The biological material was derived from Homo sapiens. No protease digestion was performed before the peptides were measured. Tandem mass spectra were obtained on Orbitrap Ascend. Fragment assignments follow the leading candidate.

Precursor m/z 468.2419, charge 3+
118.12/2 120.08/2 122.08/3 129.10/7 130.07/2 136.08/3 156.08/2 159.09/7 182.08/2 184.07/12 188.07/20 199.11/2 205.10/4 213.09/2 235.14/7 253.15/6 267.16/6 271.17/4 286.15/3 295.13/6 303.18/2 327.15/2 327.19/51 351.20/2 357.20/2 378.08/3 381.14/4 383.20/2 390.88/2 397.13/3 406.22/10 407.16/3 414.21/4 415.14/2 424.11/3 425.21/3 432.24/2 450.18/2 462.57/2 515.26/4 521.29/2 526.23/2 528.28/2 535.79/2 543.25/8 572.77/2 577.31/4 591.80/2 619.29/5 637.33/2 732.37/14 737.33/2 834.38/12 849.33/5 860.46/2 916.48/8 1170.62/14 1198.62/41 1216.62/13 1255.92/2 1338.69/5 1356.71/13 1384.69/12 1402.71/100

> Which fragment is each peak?
imm W: 159.09
y1: 205.10
b2: 286.15
b3: 414.21
a4: 515.26
b4-NH3: 526.23
b4: 543.25
y4: 619.29
y5: 732.37
y6: 860.46
a9: 1170.62
b9: 1198.62
precursor: 1402.71

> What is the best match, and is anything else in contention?
REQEKLREEW
Assignment confidence: high, 99%
Other contenders: -

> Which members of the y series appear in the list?
y1, y4, y5 and y6.

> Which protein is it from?
LIM domain only protein 7 (LMO7, Q8WWI1), residues 1251 to 1260.

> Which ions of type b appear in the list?
b2, b3, b4 and b9.

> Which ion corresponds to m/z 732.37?
m/z 732.37 = y5; the last 5 residues (LREEW), charge 1+.